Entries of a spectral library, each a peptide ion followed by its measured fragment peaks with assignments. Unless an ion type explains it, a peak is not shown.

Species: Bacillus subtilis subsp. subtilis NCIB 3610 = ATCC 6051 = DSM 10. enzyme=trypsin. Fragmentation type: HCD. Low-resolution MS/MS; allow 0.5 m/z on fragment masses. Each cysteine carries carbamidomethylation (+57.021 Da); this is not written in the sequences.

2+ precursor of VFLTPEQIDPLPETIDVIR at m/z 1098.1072
219.14 32 a2
247.16 65 b2
288.14 7 y2
360.21 25 b3
387.16 18 y3
388.26 6 y3 M+1
443.17 9 b4-H2O
461.07 21 b4
462.09 8 b4 M+1
502.40 13 y4
716.20 10 y6
815.43 7 b7
868.17 23 y15++
918.89 20 y16++
928.44 6 b8
942.45 43 y8
1152.62 100 y10
Match probability: 99%

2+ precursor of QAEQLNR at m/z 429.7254
272.18 7 y2-NH3
289.34 25 y2
311.21 4 b3-H2O
329.22 6 b3
385.26 3 y3-NH3
402.21 26 y3
403.32 5 y3 M+1
420.95 100 p-H2O++
439.19 3 b4-H2O
513.23 11 y4-NH3
514.29 1 y4-NH3 M+1
530.22 23 y4
531.25 3 y4 M+1
641.25 7 y5-H2O
659.25 29 y5
660.26 6 y5 M+1
730.38 10 y6
731.51 2 y6 M+1
Match probability: 99%

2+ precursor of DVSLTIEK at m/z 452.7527
215.09 30 b2
258.16 16 y2-H2O
274.21 9 a3
276.08 21 y2
284.15 24 b3-H2O
302.12 21 b3
389.15 16 y3
397.21 12 b4-H2O
415.14 5 b4
490.22 20 y4
491.20 4 y4 M+1
603.34 15 y5
690.35 100 y6
691.37 17 y6 M+1
Match probability: 99%